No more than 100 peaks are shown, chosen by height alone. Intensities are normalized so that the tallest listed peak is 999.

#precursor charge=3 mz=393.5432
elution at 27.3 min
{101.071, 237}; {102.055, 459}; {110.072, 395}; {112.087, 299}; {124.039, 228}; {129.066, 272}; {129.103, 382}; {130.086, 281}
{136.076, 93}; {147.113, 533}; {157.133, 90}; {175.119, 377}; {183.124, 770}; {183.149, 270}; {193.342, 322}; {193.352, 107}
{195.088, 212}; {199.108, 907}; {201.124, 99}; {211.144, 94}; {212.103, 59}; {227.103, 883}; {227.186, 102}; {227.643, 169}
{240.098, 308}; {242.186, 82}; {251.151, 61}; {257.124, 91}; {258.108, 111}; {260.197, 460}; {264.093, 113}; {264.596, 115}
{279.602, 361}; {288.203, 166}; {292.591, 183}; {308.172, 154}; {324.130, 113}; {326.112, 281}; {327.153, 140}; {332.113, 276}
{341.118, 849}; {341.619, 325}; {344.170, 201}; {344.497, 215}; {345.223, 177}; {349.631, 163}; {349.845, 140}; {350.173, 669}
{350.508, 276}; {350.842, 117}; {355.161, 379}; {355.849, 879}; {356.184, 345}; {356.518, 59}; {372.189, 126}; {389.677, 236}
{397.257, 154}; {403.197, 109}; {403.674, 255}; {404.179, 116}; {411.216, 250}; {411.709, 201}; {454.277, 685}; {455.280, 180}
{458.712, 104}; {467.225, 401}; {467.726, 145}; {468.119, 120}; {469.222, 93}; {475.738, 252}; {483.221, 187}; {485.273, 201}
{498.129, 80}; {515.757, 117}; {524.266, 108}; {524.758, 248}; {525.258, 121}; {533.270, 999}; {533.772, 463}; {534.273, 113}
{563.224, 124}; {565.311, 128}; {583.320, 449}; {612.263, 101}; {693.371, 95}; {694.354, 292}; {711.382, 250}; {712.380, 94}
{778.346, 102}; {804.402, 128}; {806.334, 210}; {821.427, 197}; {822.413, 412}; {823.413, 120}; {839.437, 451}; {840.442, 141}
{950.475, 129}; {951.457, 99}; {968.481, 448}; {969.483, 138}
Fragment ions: 533.27 y9(2+) | 355.85 y9(3+) | 454.28 y4 | 147.11 y1 | 533.77 y9(2+) iso1 | 260.20 y2 | 102.06 E immonium | 839.44 y7 | 583.32 y5 | 968.48 y8 | 822.41 y7-17 | 110.07 H immonium | 129.10 y1-18 | 355.16 int. PEQ | 356.18 y9(3+) iso1 | 694.35 y6-17 | 130.09 y1-17 | 183.15 a2 | 475.74 y8-18(2+) | 711.38 y6 | 411.22 y7-18(2+) | 524.76 y9-17(2+) | 101.07 Q immonium | 411.71 y7-17(2+) | 821.43 y7-18 | 483.22 int. PEQQ | 455.28 y4 iso1 | 227.64 y4(2+) | 308.17 int. GHL | 397.26 y3 | 840.44 y7 iso1 | 969.48 y8 iso1 | 950.48 y8-18 | 565.31 y5-18 | 525.26 y9-17(2+) iso1 | 823.41 y7-17 iso1 | 324.13 int. EGH | 534.27 y9(2+) iso2 | 524.27 y9-18(2+) | 612.26 int. PEQQE | 951.46 y8-17 | 693.37 y6-18 | 712.38 y6 iso1 | 211.14 b2 | 242.19 y2-18 | 356.52 y9(3+) iso2
Ranked matches:
#1 LPEQQEGHLK (confidence 0.99)
PTMs: none; Calculated mass: 1177.6091 Da; Precursor mass error: -1.2 ppm; Explained intensity: 50%

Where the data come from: This sample is of Homo sapiens origin. The sample: material: saliva; clinical group: healthy; fraction: 2. Dissociation method: HCD.